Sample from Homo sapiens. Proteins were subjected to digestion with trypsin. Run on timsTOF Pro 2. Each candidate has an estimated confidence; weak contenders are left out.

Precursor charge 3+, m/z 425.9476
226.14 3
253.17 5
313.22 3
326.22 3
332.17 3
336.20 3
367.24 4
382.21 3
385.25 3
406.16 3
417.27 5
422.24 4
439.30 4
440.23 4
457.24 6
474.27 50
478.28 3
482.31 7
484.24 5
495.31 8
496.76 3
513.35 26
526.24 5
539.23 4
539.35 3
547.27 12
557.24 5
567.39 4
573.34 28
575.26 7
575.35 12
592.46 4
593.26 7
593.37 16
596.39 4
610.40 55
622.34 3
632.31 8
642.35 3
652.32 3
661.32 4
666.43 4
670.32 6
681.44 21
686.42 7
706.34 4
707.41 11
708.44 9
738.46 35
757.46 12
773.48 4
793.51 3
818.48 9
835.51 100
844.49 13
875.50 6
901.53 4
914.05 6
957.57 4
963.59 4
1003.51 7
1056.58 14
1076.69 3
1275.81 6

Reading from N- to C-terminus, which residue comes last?
Lysine [K].

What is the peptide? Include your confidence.
AKLKPGAPLRPK - confident, 99%

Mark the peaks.
mz,ion
313.22,b3+
367.24,PLR internal
482.31,y9++
513.35,y4+
593.37,y5-NH3+
610.40,y5+
681.44,y6+
738.46,y7+
818.48,y8-NH3+
835.51,y8+
1076.69,y10+
1275.81,precursor+

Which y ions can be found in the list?
y4, y5, y6, y7, y8, y9 and y10.

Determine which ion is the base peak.
At m/z 835.51 the ion is y8+, which denotes the last 8 residues (PGAPLRPK), charge 1+.